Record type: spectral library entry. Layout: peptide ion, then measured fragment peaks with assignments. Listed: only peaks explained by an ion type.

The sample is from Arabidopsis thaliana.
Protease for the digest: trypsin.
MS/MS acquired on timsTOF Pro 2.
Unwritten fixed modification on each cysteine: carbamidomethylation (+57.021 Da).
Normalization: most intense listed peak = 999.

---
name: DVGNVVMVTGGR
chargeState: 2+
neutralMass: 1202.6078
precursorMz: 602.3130
moz: [390.207,457.240,468.209,485.237,486.758,489.285,584.305,620.320,719.386,814.417,818.455,914.504,989.522]
abundance: [50,276,227,196,72,154,61,559,999,43,181,52,132]
ann: ["y4","a5","b5-NH3","b5","y10-NH3++","y5","b6","y6","y7","b8","y8","y9-H2O","y10"]
Certainty: 99%